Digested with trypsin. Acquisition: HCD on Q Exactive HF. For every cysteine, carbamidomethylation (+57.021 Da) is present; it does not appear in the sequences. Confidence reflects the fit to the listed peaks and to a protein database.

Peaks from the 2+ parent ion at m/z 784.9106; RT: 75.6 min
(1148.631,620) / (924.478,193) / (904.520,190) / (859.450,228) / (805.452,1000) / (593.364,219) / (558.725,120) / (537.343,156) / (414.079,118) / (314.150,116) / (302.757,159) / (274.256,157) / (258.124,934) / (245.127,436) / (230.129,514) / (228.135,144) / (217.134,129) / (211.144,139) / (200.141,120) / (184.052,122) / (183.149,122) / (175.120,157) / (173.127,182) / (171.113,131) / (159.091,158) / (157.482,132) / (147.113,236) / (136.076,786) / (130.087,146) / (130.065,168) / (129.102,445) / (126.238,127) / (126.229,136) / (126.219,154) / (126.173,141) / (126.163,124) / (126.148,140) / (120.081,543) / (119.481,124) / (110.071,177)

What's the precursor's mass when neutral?
Computed: 1567.807 Da. Method: (m/z − 1.00728) × 2.

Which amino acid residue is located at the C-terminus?
It is lysine (K).

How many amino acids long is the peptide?
Its length is 13 residues.

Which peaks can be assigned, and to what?
147.113 = y1 +K | 593.364 = y5 | 805.452 = y7 +PD | 904.520 = y8 +V | 1148.631 = y10 +PF | 258.124 = b2 +WA | 129.102 = y1-H2O | 130.087 = y1-NH3 | 230.129 = a2 | 171.113 = IG internal | 217.134 = PF-CO internal | 245.127 = PF internal | 120.081 = F immonium | 136.076 = Y immonium | 159.091 = W immonium

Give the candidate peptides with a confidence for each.
WAYPFVPDIGLYK (confidence 99%)

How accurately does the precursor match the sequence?
The calculated value is m/z 784.9110, and the resulting error is -0.5 ppm.